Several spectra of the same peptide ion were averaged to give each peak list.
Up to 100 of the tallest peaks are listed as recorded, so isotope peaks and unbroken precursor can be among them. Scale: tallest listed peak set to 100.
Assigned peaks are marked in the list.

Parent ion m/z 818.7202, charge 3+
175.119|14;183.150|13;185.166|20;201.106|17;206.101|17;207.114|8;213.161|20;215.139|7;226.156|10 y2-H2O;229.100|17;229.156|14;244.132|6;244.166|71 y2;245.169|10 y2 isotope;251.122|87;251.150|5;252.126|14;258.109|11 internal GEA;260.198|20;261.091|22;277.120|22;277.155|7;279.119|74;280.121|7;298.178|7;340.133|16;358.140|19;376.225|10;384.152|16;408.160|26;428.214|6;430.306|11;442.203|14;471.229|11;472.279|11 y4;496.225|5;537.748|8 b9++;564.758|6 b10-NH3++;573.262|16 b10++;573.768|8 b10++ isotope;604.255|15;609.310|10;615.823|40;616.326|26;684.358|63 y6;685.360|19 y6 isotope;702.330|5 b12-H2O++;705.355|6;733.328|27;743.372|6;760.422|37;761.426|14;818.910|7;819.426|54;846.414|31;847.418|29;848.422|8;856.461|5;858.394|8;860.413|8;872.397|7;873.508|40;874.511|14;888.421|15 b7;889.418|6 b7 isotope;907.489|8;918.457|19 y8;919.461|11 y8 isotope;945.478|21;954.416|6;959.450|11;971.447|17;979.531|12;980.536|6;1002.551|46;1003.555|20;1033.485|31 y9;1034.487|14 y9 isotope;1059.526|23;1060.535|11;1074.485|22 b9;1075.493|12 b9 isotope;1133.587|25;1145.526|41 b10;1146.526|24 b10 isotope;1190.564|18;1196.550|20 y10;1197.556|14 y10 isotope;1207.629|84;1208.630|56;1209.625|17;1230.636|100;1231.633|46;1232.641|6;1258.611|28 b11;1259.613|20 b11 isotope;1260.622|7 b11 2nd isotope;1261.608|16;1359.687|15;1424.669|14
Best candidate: WTDSREIGEALYDAYPDIDPK [0.65]; else WTDSREIGEALYDAYPDLDPK [0.35]

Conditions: Species sampled: Escherichia coli. Fragmentation was carried out by HCD.